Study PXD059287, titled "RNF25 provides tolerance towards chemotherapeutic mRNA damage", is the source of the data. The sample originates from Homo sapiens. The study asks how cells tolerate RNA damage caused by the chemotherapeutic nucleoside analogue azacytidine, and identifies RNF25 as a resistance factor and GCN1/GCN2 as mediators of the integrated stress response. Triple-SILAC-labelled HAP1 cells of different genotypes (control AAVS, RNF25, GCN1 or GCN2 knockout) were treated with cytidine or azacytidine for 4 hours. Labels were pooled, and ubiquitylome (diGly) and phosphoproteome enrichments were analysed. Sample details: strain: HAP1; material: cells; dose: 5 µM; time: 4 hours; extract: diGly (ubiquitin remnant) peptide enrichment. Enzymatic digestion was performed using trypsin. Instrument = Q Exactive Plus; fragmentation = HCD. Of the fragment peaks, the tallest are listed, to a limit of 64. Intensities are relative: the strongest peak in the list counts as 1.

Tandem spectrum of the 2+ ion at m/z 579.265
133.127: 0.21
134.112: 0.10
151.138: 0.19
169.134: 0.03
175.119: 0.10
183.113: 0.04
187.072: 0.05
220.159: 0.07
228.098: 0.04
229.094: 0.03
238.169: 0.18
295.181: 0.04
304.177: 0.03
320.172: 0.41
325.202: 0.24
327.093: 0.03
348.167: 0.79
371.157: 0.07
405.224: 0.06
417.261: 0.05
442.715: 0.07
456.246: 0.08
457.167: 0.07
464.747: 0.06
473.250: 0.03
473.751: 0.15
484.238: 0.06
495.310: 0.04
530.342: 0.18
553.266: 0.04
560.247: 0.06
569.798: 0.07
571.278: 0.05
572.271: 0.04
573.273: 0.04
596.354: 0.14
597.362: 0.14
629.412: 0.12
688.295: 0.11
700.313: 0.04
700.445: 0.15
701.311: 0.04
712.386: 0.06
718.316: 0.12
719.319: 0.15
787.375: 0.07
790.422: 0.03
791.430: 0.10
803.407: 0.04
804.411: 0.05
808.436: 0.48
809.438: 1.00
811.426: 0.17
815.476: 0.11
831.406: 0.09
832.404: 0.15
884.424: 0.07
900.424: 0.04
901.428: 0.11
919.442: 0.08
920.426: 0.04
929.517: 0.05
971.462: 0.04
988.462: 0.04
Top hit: GESPVDYDGGR(+6.02) (0.75)
Identified fragments: 187.072: b2; 295.181: y3; 371.157: b4; 442.715: y8++; 573.273: y5; 688.295: y6; 787.375: y7; 884.424: y8; 971.462: y9